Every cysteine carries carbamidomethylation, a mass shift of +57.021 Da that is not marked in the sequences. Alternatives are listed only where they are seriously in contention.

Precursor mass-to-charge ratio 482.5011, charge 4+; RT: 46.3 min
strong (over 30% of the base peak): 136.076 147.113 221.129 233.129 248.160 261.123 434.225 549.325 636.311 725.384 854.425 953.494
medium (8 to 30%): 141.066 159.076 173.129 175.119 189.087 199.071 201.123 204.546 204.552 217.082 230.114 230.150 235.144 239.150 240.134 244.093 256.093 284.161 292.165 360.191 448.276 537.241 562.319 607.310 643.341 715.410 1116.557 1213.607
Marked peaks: 147.11 y1 +K, 248.16 y2 +T, 434.23 y4 +GE, 562.32 y5 +K, 725.38 y6 +Y, 854.43 y7 +E, 953.49 y8 +V, 1116.56 y9 +Y, 1213.61 y10 +P, 607.31 y10(2+), 230.11 b3 +AGT, 230.15 y2-H2O, 141.07 int GT-H2O, 159.08 int GT, 189.09 int TD-CO, 199.07 int TD-H2O, 217.08 int TD, 233.13 int PY-CO, 244.09 int DQ, 261.12 int PY, 292.17 int YK, 360.19 int PYV, 136.08 immonium Y
Possible identities:
1. AGTDQKLPYVEYKGETK | firm
Molecular formula: C86H135N21O29 | Share of listed intensity explained: 68% | Bond coverage: 10 of 16 | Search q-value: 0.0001 | Measured neutral mass: 1925.975 Da

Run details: The peptides result from digestion with trypsin. Instrument of acquisition: Q Exactive.